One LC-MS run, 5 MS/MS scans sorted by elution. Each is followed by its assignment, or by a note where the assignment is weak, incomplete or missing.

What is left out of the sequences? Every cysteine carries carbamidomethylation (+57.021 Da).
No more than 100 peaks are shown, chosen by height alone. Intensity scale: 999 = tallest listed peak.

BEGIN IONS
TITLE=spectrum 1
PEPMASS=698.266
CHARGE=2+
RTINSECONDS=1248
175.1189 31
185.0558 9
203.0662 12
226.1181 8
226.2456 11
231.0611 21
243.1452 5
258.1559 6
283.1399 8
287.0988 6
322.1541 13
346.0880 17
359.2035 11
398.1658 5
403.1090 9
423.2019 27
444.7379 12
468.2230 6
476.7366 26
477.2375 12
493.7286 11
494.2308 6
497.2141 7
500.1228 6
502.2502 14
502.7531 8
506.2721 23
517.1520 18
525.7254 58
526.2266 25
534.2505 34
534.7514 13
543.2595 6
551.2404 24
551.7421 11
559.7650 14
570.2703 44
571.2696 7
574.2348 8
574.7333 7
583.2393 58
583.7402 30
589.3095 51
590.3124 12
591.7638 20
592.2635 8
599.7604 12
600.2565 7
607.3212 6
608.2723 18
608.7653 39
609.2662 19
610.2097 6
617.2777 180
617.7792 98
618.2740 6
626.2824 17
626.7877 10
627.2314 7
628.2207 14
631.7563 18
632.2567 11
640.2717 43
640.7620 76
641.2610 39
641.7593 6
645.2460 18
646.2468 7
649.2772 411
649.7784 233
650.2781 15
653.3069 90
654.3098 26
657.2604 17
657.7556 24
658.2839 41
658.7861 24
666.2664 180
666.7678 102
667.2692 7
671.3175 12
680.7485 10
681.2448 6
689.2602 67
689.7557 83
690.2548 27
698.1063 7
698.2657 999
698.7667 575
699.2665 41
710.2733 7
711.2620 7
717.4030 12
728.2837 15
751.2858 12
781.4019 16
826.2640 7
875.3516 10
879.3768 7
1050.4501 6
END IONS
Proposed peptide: DDDGNKT(ph)FTM(ox)R - firm
PTMs: phosphorylation on T7 and oxidation on M10 | Monoisotopic mass: 1394.5174 Da | Intensity explained: 79% | Bonds covered: 9 of 10
Peak labels: 175.1189 y1, 203.0662 a2, 231.0611 b2, 243.1452 internal-NK, 258.1559 y2-CH4SO, 287.0988 internal-DGN, 322.1541 y2, 346.0880 b3, 359.2035 y3-CH4SO, 403.1090 b4, 423.2019 y3, 476.7366 y8-H3PO4²⁺, 477.2375 y8-H3PO4²⁺ M+1, 493.7286 y8-CH4SO²⁺, 494.2308 y8-CH4SO²⁺ M+1, 497.2141 y7²⁺, 500.1228 b5-NH3, 506.2721 y4-CH4SO, 517.1520 b5, 525.7254 y8²⁺, 526.2266 y8²⁺ M+1, 534.2505 y9-H3PO4²⁺, 534.7514 y9-H3PO4²⁺ M+1, 551.2404 y9-CH4SO²⁺, 551.7421 y9-CH4SO²⁺ M+1, 570.2703 y4, 571.2696 y4 M+1, 574.2348 y9-H2O²⁺, 574.7333 y9-H2O²⁺ M+1, 583.2393 y9²⁺, 583.7402 y9²⁺ M+1, 591.7638 y10-H3PO4²⁺, 592.2635 y10-H3PO4²⁺ M+1, 627.2314 b6-H2O, 628.2207 b6-NH3, 645.2460 b6, 646.2468 b6 M+1, 649.2772 prec-H3PO4²⁺, 649.7784 prec-H3PO4²⁺ M+1, 650.2781 prec-H3PO4²⁺ M+2, 653.3069 y5-H3PO4, 654.3098 y5-H3PO4 M+1, 666.2664 prec-CH4SO²⁺, 666.7678 prec-CH4SO²⁺ M+1, 667.2692 prec-CH4SO²⁺ M+2, 689.2602 prec-H2O²⁺, 689.7557 prec-NH3²⁺, 690.2548 prec-NH3²⁺ M+1, 698.2657 prec²⁺, 698.7667 prec²⁺ M+1, 699.2665 prec²⁺ M+2, 728.2837 b7-H3PO4, 751.2858 y5, 781.4019 y6-H3PO4, 826.2640 b7, 875.3516 b8-H3PO4, 879.3768 y6, 1050.4501 y8

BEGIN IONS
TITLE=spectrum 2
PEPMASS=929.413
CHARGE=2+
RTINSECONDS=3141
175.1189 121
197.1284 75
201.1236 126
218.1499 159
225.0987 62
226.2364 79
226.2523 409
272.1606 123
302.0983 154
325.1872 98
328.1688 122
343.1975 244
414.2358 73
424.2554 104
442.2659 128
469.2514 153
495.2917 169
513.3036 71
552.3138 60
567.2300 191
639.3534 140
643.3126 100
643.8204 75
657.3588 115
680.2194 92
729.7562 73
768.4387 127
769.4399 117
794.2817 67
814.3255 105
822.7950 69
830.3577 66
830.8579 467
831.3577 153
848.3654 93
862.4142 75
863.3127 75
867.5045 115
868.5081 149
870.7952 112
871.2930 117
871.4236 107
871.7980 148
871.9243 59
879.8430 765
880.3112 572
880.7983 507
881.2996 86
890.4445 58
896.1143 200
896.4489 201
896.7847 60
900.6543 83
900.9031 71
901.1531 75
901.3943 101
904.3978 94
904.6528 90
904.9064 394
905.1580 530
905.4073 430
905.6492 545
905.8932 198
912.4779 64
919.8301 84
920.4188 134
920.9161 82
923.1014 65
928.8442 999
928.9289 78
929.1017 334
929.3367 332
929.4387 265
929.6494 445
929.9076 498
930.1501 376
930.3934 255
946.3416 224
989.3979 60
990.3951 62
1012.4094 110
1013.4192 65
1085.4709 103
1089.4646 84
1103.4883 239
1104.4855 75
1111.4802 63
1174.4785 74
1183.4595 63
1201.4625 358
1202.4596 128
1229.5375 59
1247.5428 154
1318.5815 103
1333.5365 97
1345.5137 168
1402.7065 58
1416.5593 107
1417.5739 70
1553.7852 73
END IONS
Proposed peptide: TVAAVAGSPGTPTT(ph)PGS(ph)AR - fair or TVAAVAGSPGTPT(ph)TPGS(ph)AR - speculative
Peak labels under the best match: 175.1189 y1, 201.1236 b2, 272.1606 b3, 325.1872 b4-H2O, 343.1975 b4, 424.2554 b5-H2O, 442.2659 b5, 469.2514 y5-H3PO4, 495.2917 b6-H2O, 513.3036 b6, 552.3138 b7-H2O, 567.2300 y5, 657.3588 b8, 848.3654 y8-H3PO4, 912.4779 b11, 946.3416 y8, 1103.4883 y11-H3PO4, 1104.4855 y11-H3PO4 M+1, 1183.4595 y11-H2O, 1201.4625 y11, 1202.4596 y11 M+1, 1247.5428 y13-H3PO4, 1318.5815 y14-H3PO4, 1345.5137 y13, 1416.5593 y14, 1417.5739 y14 M+1

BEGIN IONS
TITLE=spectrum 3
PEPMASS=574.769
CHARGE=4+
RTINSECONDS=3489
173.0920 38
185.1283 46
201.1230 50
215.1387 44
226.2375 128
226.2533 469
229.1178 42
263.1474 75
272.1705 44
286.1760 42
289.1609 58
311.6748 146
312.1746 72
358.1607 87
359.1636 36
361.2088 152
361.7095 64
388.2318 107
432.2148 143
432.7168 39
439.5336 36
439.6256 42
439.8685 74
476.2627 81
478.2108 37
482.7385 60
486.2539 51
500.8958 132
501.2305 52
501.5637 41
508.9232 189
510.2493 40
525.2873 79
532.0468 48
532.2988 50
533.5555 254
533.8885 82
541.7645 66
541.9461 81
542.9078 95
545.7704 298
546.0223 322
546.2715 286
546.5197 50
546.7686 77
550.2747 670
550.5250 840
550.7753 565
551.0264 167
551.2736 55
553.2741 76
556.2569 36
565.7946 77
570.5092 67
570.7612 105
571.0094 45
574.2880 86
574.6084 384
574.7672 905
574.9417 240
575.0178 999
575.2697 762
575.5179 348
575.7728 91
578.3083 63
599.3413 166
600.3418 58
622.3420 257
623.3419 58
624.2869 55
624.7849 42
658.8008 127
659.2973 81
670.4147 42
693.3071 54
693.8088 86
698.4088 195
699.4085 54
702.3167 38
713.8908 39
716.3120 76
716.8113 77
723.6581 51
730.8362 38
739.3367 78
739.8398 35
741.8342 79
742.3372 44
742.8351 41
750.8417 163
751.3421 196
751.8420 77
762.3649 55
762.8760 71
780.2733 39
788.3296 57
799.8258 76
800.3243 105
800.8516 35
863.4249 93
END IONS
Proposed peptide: KLEDIVPSS(ph)HNCDVPHVNR - good or KLEDIVPS(ph)SHNCDVPHVNR - speculative
PTMs: phosphorylation on S9 | Monoisotopic mass: 2295.0467 Da | Intensity explained: 63% | Bonds covered: 9 of 18
Peak labels under the best match: 263.1474 y4²⁺, 289.1609 y2, 311.6748 y5²⁺, 312.1746 y5²⁺ M+1, 358.1607 internal-LED, 359.1636 internal-LED M+1, 361.2088 y6²⁺, 361.7095 y6²⁺ M+1, 388.2318 y3, 476.2627 b9-H3PO4²⁺, 486.2539 b4, 525.2873 y4, 533.5555 y13³⁺, 533.8885 y13³⁺ M+1, 550.2747 prec-H3PO4⁴⁺, 550.5250 prec-H3PO4⁴⁺ M+1, 550.7753 prec-H3PO4⁴⁺ M+2, 551.0264 prec-H3PO4⁴⁺ M+3, 570.5092 prec-NH3⁴⁺, 570.7612 prec-NH3⁴⁺ M+1, 571.0094 prec-NH3⁴⁺ M+2, 574.7672 prec⁴⁺, 575.0178 prec⁴⁺ M+1, 575.2697 prec⁴⁺ M+2, 575.5179 prec⁴⁺ M+3, 599.3413 b5, 600.3418 b5 M+1, 622.3420 y5, 623.3419 y5 M+1, 624.2869 y10²⁺, 624.7849 y10²⁺ M+1, 658.8008 y11-H3PO4²⁺, 659.2973 y11-H3PO4²⁺ M+1, 670.4147 a6, 698.4088 b6, 699.4085 b6 M+1, 702.3167 y12-H3PO4²⁺, 739.3367 b13-H3PO4²⁺, 739.8398 b13-H3PO4²⁺ M+1, 750.8417 y13-H3PO4²⁺, 751.3421 y13-H3PO4²⁺ M+1, 751.8420 y13-H3PO4²⁺ M+2, 788.3296 b13²⁺, 799.8258 y13²⁺, 800.3243 y13²⁺ M+1

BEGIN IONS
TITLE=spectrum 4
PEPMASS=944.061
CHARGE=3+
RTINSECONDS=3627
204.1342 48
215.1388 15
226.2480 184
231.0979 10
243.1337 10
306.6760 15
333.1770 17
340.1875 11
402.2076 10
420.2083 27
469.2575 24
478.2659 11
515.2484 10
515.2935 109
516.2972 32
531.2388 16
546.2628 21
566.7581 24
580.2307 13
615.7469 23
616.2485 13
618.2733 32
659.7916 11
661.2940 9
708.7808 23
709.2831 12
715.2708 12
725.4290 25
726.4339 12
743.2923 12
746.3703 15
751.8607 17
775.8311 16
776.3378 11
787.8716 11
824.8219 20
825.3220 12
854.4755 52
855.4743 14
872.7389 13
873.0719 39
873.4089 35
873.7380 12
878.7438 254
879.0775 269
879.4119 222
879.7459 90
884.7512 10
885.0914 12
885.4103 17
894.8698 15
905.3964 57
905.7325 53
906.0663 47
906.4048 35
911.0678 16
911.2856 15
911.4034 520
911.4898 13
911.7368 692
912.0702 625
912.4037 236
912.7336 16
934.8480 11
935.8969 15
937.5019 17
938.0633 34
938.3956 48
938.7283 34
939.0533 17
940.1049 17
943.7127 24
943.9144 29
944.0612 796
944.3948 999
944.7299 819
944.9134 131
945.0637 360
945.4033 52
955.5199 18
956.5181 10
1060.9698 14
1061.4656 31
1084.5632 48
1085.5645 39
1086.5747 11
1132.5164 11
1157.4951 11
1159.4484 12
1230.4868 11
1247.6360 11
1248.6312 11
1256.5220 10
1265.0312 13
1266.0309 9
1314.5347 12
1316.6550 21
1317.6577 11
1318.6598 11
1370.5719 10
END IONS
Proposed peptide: RSSALPIETEYS(ph)GEAGEEKS(ph)ESEGK - firm
PTMs: phosphorylation on S12 and phosphorylation on S20 | Monoisotopic mass: 2829.1631 Da | Intensity explained: 77% | Bonds covered: 14 of 24
Peak labels: 204.1342 y2, 215.1388 internal-IE-CO, 231.0979 internal-ET, 243.1337 internal-IE, 306.6760 b6²⁺, 333.1770 y3, 340.1875 internal-PIE, 402.2076 b4, 420.2083 y4, 469.2575 b9-H2O²⁺, 478.2659 b9²⁺, 515.2935 b5, 516.2972 b5 M+1, 531.2388 y5-H2O, 566.7581 y11-H3PO4²⁺, 580.2307 y10²⁺, 615.7469 y11²⁺, 616.2485 y11²⁺ M+1, 618.2733 y6-H3PO4, 659.7916 y13-H3PO4²⁺, 708.7808 y13²⁺, 709.2831 y13²⁺ M+1, 725.4290 b7, 726.4339 b7 M+1, 743.2923 y14-H3PO4²⁺, 746.3703 y7-H3PO4, 751.8607 b14-H3PO4²⁺, 824.8219 y15-H3PO4²⁺, 825.3220 y15-H3PO4²⁺ M+1, 854.4755 b8, 855.4743 b8 M+1, 911.4034 prec-H3PO4³⁺, 911.7368 prec-H3PO4³⁺ M+1, 912.0702 prec-H3PO4³⁺ M+2, 912.4037 prec-H3PO4³⁺ M+3, 937.5019 b9-H2O, 938.0633 prec-H2O³⁺, 938.3956 prec-H2O³⁺ M+1, 938.7283 prec-H2O³⁺ M+2, 944.0612 prec³⁺, 944.3948 prec³⁺ M+1, 944.7299 prec³⁺ M+2, 945.0637 prec³⁺ M+3, 955.5199 b9, 956.5181 b9 M+1, 1061.4656 y10-H3PO4, 1084.5632 b10, 1085.5645 b10 M+1, 1086.5747 b10 M+2, 1132.5164 y11-H3PO4, 1159.4484 y10, 1230.4868 y11, 1247.6360 b11, 1248.6312 b11 M+1, 1265.0312 b23-H3PO4²⁺, 1316.6550 b12-H3PO4, 1317.6577 b12-H3PO4 M+1, 1318.6598 b12-H3PO4 M+2

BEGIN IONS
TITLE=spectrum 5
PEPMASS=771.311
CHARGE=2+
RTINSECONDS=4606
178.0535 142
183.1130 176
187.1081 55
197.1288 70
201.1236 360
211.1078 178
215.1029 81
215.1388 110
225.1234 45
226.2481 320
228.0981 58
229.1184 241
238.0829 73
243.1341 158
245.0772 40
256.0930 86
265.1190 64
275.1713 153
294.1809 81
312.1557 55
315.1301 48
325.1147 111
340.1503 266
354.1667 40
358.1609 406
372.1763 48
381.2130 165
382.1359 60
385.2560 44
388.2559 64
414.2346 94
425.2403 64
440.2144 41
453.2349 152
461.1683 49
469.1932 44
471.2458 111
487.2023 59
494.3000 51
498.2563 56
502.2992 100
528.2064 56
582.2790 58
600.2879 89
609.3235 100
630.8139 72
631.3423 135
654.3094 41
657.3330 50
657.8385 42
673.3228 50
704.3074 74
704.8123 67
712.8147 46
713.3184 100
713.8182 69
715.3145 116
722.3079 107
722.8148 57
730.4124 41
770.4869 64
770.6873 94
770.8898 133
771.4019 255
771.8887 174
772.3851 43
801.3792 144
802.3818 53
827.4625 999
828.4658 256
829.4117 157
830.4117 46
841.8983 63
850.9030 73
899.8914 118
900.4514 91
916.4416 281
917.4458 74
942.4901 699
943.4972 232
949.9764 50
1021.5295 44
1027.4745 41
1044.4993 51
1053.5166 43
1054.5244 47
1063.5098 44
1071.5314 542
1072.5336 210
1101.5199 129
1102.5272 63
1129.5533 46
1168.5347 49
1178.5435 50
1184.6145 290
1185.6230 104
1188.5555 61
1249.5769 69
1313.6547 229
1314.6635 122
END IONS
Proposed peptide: (ac)-GSS(ph)SGQSGYDLSFK - tentative or (ac)-GS(ph)SSGQSGYDLSFK - tentative
Peak labels under the best match: 256.0930 b3-H3PO4, 294.1809 y2, 381.2130 y3, 494.3000 y4, 528.2064 b6-H3PO4, 609.3235 y5, 829.4117 y7, 830.4117 y7 M+1, 916.4416 y8, 917.4458 y8 M+1, 1027.4745 y9-NH3, 1044.4993 y9, 1101.5199 y10, 1102.5272 y10 M+1, 1188.5555 y11
Probable second peptide in the scan: EVELEDPVENIGAK, 2+, precursor 771.39. Ions: 229.1184 b2, 275.1713 y3, 358.1609 b3, 388.2559 y4, 471.2458 b4, 502.2992 y5, 600.2879 b5, 631.3423 y6, 715.3145 b6, 730.4124 y7, 827.4625 y8, 942.4901 y9, 1071.5314 y10, 1184.6145 y11, 1313.6547 y12

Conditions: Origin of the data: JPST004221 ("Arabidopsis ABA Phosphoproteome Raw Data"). The material is from Arabidopsis thaliana. Sample details: strain: Col-0; genotype: wild type; material: root; treatment: abscisic acid (ABA); dose: 50 µM; time: 0 min; extract: phosphopeptide enrichment (HAMMOC). The proteins had been digested by trypsin. Fragmentation was carried out by HCD, with Q Exactive as the instrument.